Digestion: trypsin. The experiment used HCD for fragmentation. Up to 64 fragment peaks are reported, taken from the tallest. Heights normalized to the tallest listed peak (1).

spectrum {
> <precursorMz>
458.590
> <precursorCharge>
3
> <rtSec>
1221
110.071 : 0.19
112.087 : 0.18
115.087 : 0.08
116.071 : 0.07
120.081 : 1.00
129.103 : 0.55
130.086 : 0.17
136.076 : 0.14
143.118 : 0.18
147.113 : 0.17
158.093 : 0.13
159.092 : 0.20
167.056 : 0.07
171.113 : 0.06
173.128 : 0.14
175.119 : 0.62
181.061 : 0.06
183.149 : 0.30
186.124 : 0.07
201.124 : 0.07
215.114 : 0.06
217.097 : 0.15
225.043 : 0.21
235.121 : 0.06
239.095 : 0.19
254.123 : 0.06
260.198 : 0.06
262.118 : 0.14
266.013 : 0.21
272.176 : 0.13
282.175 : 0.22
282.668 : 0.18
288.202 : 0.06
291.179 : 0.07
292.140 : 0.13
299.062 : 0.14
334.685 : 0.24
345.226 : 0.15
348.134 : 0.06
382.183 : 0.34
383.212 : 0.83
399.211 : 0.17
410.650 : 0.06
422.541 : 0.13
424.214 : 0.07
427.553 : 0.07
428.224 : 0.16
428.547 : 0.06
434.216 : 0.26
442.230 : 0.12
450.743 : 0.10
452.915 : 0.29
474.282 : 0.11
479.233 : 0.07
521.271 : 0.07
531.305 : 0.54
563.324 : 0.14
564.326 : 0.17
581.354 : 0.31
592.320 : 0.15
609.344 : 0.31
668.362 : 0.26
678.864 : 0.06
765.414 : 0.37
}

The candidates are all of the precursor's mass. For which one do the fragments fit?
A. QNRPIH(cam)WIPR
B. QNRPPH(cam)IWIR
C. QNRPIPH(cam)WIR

Select C (QNRPIPH(cam)WIR). How many b and y ions does each candidate match? 6 for A, 5 for B and 10 for C.

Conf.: probable
Marked peaks: 110.07 (immonium H); 112.09 (immonium R-NH3); 158.09 (y1-NH3); 159.09 (immonium W); 175.12 (y1); 215.11 (a2); 288.20 (y2); 334.69 (y4(2+)); 382.18 (b3-NH3); 383.21 (y5(2+)); 399.21 (b3); 442.23 (b7-NH3(2+)); 450.74 (b7(2+)); 452.92 (prec-NH3(3+)); 474.28 (y3); 479.23 (b4-NH3); 581.35 (a5); 592.32 (b5-NH3); 609.34 (b5); 668.36 (y4); 765.41 (y5)